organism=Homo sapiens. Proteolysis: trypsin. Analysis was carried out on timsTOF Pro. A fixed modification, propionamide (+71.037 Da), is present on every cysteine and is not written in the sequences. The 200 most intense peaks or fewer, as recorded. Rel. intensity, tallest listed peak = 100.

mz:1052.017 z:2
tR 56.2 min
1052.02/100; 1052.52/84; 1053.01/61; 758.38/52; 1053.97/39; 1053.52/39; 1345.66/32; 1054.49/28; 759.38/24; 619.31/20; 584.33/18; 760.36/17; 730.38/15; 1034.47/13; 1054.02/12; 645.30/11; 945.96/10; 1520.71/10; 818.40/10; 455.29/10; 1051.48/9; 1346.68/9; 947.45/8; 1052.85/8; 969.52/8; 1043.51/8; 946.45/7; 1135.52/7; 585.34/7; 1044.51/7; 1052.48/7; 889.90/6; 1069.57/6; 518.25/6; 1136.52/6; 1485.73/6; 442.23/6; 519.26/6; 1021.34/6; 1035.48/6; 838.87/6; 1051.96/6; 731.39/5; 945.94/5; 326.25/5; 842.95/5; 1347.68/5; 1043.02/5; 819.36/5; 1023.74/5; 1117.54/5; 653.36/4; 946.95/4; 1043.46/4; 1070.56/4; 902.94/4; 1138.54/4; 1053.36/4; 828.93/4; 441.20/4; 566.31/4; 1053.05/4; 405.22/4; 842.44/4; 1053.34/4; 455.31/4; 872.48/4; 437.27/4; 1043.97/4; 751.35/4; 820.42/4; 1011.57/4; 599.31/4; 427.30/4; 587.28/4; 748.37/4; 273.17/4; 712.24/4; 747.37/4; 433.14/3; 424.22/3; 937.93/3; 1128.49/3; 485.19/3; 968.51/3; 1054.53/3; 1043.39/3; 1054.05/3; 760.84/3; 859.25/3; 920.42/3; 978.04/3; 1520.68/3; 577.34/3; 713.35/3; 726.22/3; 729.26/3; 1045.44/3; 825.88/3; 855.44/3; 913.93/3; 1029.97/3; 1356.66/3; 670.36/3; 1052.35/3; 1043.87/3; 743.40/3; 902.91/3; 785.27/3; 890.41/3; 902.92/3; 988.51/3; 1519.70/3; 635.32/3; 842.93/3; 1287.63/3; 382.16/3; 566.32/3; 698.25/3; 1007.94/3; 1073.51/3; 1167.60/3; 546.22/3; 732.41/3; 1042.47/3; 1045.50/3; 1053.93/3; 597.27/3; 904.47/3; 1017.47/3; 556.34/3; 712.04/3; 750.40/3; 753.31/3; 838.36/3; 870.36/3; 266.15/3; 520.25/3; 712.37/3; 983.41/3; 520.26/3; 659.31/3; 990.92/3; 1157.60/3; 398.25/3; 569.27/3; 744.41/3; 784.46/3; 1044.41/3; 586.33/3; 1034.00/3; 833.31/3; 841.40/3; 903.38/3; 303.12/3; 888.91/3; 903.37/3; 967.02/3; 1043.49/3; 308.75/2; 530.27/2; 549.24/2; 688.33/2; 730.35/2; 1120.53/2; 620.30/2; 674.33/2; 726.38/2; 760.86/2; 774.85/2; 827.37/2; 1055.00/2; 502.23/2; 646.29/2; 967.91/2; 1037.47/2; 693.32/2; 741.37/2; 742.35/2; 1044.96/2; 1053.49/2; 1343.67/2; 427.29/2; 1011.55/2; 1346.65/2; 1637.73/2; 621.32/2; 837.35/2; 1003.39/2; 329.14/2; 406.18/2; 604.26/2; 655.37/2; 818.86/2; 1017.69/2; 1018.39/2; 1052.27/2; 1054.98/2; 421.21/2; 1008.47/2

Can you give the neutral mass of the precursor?
The m/z less the proton mass (1.00728), all multiplied by 2, is 2102.019 Da.

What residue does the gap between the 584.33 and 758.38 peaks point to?
A gap of 174.05 fits cysteine (C) with propionamide, residue mass 174.05.

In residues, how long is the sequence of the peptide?
Number of residues: 19.

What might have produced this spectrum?
LVIEECPLTSEAQTNDAAK
Reliability: 99%

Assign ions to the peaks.
- 518.25: y5
- 619.31: y6 +T
- 747.37: y7 +Q
- 818.40: y8 +A
- 947.45: y9 +E
- 1034.47: y10 +S
- 1135.52: y11 +T
- 1345.66: y13 +PL
- 1519.70: y14 +C
- 760.36: y14(2+)
- 945.94: y17(2+) +IEE
- 326.25: b3 +LVI
- 455.29: b4 +E
- 584.33: b5 +E
- 758.38: b6 +C
- 855.44: b7 +P
- 968.51: b8 +L
- 1069.57: b9 +T
- 1356.66: b12 +SEA
- 730.35: y7-NH3
- 1017.47: y10-NH3
- 751.35: y14-H2O(2+)
- 437.27: b4-H2O
- 566.32: b5-H2O
- 556.34: a5
- 730.38: a6
- 1043.02: precursor-H2O(2+)
- 1043.51: precursor-NH3(2+)
- 1052.02: precursor(2+)
- 433.14: internal-EEC
- 546.22: internal-IEEC
- 599.31: internal-PLTSEA
- 585.34: b5 M+1
- 731.39: a6 M+1
- 759.38: b6 M+1
- 760.86: y14(2+) M+1
- 1035.48: y10 M+1
- 1136.52: y11 M+1

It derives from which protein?
Raftlin-2 (RFTN2, Q52LD8), residues 123 to 141.

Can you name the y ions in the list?
y5, y6, y7, y8, y9, y10, y11, y13, y14 and y17.

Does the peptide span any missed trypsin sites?
Zero.